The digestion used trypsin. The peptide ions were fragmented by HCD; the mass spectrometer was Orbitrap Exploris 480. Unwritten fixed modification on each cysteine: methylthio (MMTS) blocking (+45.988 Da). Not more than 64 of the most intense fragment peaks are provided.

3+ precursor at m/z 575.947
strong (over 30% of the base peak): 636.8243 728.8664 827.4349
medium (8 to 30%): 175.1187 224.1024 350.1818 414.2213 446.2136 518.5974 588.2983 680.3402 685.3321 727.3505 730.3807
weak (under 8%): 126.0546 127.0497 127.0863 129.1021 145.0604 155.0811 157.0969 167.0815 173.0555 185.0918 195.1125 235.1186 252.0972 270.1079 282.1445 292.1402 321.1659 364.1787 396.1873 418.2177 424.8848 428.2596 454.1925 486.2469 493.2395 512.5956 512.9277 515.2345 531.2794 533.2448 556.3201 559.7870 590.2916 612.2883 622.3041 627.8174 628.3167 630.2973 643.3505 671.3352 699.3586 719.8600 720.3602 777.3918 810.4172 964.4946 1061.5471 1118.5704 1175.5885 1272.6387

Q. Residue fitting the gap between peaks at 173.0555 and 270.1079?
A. The peaks are 97.0524 apart, matching proline (P) with residue mass 97.0528.

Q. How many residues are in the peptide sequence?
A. Its length is 18 residues.

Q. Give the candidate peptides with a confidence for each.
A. N[Deamidated]GPPSPGGPHPSSQGPVR 98%

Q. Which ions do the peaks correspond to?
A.
internal GP-CO 127.0863
a2 145.0604
internal GP 155.0811
internal PS-CO 157.0969
internal PS-H2O 167.0815
b2 173.0555
y1 175.1187
internal PS 185.0918
internal PP 195.1125
internal PH 235.1186
b3-H2O 252.0972
b3 270.1079
internal PPS 282.1445
internal GPH 292.1402
internal PSPGG 396.1873
y8(2+) 414.2213
y4 428.2596
internal PGGPH 446.2136
b5 454.1925
y15(3+) 486.2469
internal PPSPGG 493.2395
y16(3+) 518.5974
y10(2+) 531.2794
y5 556.3201
y11(2+) 559.7870
y12(2+) 588.2983
y13-H2O(2+) 627.8174
y13-NH3(2+) 628.3167
y13(2+) 636.8243
y6 643.3505
y14-H2O(2+) 671.3352
y14(2+) 680.3402
y15-H2O(2+) 719.8600
y15-NH3(2+) 720.3602
y15(2+) 728.8664
y7 730.3807
y16(2+) 777.3918
y8 827.4349
y9 964.4946
y10 1061.5471
y11 1118.5704
y12 1175.5885
y13 1272.6387